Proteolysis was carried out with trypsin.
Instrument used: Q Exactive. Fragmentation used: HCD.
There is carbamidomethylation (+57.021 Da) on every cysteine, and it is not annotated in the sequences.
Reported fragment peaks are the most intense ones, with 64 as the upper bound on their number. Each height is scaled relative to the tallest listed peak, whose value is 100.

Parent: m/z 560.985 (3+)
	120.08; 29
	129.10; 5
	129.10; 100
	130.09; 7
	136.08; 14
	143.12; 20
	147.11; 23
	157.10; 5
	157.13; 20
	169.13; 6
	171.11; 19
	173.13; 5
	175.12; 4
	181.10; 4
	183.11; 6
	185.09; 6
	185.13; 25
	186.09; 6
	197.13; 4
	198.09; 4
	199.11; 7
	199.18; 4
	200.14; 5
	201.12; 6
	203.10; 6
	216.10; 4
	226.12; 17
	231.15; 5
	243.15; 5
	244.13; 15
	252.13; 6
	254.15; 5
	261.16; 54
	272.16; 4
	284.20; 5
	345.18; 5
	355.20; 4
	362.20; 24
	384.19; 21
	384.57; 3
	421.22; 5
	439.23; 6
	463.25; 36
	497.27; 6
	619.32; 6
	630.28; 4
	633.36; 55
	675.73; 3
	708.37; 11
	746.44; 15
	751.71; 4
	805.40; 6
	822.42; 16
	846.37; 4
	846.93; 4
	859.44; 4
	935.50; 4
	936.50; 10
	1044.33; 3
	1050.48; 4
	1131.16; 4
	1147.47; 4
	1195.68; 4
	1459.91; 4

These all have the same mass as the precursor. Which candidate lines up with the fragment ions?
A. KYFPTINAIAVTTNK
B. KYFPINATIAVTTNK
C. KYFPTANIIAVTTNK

The answer is KYFPTANIIAVTTNK, option C. The number of matched b and y ions is 8 for A, 8 for B and 10 for C.

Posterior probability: 0.99
Fragment annotation: {"y1": 147.11, "y2": 261.16, "y3": 362.20, "y4": 463.25, "y6": 633.36, "y7": 746.44, "b3": 439.23, "b6": 708.37, "b7": 822.42, "b8": 935.50, "y1-H2O": 129.10, "y1-NH3": 130.09, "y2-H2O": 243.15, "y2-NH3": 244.13, "y3-NH3": 345.18, "b3-H2O": 421.22, "b5-H2O": 619.32, "b7-NH3": 805.40, "int AV-CO": 143.12, "int IA-CO": 157.13, "int AV": 171.11, "int VT-CO": 173.13, "int PT-H2O": 181.10, "int VT-H2O": 183.11, "int TT-H2O": 185.09, "int IA": 185.13, "int AN": 186.09, "int TN-H2O": 198.09, "int PT": 199.11, "int VT": 201.12, "int TT": 203.10, "int TN": 216.10, "int AVT-H2O": 254.15, "int AVT": 272.16, "int IAV": 284.20, "int PTAN": 384.19, "int PTANI": 497.27, "F immonium": 120.08, "Y immonium": 136.08}